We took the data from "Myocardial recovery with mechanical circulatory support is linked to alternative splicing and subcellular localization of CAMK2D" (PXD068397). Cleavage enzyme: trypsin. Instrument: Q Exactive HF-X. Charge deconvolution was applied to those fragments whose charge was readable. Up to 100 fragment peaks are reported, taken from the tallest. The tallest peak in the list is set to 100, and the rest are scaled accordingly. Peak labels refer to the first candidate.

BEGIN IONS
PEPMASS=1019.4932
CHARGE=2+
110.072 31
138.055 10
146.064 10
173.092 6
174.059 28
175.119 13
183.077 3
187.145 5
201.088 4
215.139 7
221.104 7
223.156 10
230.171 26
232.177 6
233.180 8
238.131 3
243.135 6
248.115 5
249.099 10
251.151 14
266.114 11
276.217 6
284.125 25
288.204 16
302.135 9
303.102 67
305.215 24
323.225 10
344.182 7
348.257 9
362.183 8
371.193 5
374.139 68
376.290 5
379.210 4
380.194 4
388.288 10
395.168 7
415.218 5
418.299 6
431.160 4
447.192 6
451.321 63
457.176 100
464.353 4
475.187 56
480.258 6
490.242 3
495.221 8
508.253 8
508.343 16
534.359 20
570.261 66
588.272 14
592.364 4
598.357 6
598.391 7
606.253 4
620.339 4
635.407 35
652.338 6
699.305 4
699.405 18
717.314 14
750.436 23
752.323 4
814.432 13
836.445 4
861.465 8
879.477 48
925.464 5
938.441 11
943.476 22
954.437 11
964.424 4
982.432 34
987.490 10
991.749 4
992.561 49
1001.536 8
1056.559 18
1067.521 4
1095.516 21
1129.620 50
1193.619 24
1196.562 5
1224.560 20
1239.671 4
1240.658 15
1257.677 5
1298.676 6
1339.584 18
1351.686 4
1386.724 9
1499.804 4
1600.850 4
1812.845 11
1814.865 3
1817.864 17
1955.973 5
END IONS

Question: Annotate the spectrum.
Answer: 451.321 y1, 598.357 y2, 699.405 y3, 814.432 y4, 943.476 y5, 1056.559 y6, 1193.619 y7, 174.059 b1, 303.102 b2, 374.139 b3, 475.187 b4, 588.272 b5, 717.314 b6, 982.432 b8, 1095.516 b9, 1224.560 b10, 1339.584 b11, 534.359 y2-CH4SO, 635.407 y3-CH4SO, 750.436 y4-CH4SO, 879.477 y5-CH4SO, 925.464 y5-H2O, 992.561 y6-CH4SO, 1129.620 y7-CH4SO, 1257.677 y8-CH4SO, 652.338 y8-H2O^2, 1386.724 y9-CH4SO, 1499.804 y10-CH4SO, 1600.850 y11-CH4SO, 457.176 b4-H2O, 570.261 b5-H2O, 699.305 b6-H2O, 964.424 b8-H2O, 146.064 a1, 447.192 a4, 954.437 a8, 1067.521 a9, 1196.562 a10, 987.490 precursor-CH4SO^2, 173.092 int AT, 183.077 int EA-H2O, 187.145 int TL-CO, 201.088 int EA, 215.139 int TL, 223.156 int HL-CO, 243.135 int LE, 251.151 int HL, 284.125 int EAT-H2O, 302.135 int EAT, 344.182 int TLE, 362.183 int HLE-H2O, 371.193 int LEQ, 379.210 int QHL, 380.194 int HLE, 395.168 int EQH, 415.218 int EATL, 495.221 int HLED, 508.253 int LEQH, 110.072 immonium H, 305.215 tag ion

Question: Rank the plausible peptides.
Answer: (+42.01)-MEATLEQHLEDTM(+15.99)K(+304.21) 0.99

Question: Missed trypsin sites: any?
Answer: None present.